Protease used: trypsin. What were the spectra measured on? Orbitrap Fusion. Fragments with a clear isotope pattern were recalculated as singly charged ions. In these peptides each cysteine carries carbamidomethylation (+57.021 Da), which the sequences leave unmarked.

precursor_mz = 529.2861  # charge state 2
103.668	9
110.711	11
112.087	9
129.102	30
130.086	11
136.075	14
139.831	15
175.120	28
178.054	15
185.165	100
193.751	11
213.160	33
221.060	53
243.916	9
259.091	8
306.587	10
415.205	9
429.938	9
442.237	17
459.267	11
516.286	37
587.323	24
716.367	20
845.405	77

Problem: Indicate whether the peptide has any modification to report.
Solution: No, none.

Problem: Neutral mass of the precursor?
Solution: Taking the proton mass 1.00728 off the m/z and then multiplying by 2 gives 1056.558 Da.

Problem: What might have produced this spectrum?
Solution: LVEEAGGQVR (high, 99%)

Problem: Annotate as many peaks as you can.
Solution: 175.12 -> y1; 459.27 -> y4; 516.29 -> y5; 587.32 -> y6; 716.37 -> y7; 845.41 -> y8; 213.16 -> b2; 442.24 -> y4-NH3; 185.17 -> a2; 259.09 -> EE internal; 112.09 -> imm(R-NH3)

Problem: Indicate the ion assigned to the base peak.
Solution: The peak at m/z 185.165 comes from a2, that is, the first 2 residues (LV), charge 1+, minus CO.

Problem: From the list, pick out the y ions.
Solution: y1, y4, y5, y6, y7 and y8.

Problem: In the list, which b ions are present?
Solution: b2.